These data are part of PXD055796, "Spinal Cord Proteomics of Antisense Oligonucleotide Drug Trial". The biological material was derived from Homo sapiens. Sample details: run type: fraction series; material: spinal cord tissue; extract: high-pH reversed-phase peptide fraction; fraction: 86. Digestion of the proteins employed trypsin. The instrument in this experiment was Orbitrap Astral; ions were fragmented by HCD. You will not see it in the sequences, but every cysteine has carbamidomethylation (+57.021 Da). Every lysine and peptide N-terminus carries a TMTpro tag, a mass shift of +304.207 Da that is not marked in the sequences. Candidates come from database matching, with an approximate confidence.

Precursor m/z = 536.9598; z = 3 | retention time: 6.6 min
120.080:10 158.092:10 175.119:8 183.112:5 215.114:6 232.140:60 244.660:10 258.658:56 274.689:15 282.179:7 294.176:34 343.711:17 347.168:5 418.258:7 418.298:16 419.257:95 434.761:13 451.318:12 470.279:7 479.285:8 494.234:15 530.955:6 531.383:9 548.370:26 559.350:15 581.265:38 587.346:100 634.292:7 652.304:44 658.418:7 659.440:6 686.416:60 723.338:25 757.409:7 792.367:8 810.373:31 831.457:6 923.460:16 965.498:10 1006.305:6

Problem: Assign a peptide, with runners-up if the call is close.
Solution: NPAVLSAASFDGR
Probability: 0.99

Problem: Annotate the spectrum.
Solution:
120.080: imm. F
158.092: y1-NH3
175.119: y1
215.114: y2-NH3
232.140: y2
347.168: y3
419.257: b1
494.234: y4
530.955: precursor-H2O+++
559.350: a3
581.265: y5
587.346: b3
634.292: y6-H2O
652.304: y6
658.418: a4
686.416: b4
723.338: y7
792.367: y8-H2O
810.373: y8
923.460: y9

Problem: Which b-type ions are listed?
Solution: b1, b3 and b4.

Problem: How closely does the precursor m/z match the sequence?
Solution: The calculated value is m/z 536.9603, and the resulting error is -1.0 ppm.

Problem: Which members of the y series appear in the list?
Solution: y1, y2, y3, y4, y5, y6, y7, y8 and y9.

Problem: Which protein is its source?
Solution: Protein transport protein Sec31A (SEC31A, O94979), residues 315 to 327.